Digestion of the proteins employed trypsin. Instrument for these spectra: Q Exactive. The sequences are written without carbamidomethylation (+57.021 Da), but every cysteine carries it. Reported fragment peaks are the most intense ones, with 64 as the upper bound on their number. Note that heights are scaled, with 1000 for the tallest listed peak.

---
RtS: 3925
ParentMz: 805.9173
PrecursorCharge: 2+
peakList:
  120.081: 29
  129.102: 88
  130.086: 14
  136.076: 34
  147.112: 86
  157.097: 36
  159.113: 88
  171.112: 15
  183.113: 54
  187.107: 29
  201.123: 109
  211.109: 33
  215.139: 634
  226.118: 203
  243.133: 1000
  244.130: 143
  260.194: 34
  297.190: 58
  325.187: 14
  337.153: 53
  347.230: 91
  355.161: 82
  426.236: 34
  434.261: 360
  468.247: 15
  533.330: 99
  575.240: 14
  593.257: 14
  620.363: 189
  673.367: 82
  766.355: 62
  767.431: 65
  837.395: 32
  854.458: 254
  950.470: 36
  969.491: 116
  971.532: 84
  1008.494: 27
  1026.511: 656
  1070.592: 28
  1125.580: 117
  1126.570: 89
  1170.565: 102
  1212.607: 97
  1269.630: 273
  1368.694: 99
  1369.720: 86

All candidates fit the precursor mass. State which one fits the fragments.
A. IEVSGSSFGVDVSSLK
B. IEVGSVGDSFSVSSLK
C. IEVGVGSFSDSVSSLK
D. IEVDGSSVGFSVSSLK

Best fit: B
b and y ions that find a matching peak: 9 for A, 15 for B, 11 for C and 10 for D.

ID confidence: firm
Matched peaks: b2 243.133, y10 1026.511, a2 215.139, y4 434.261, y13 1269.630, y8 854.458, int(VGS-H2O) 226.118, y6 620.363, int(VGS) 244.130, y11 1125.580, y9 969.491, int(SL) 201.123, y5 533.330, y14 1368.694, y12 1212.607, y3 347.230, int(SV-CO) 159.113, y1-H2O 129.102, y1 147.112, y7 767.431, int(SL-H2O) 183.113, int(VG) 157.097, y2 260.194, Imm-F 120.081, int(SV) 187.107, y10-H2O 1008.494, b5-H2O 468.247, y1-NH3 130.086
Probable second peptide in the scan: LPGTGLVGQIPSGSLGR [z=2] - b5 426.236, y7 673.367, y10 971.532, y11 1070.592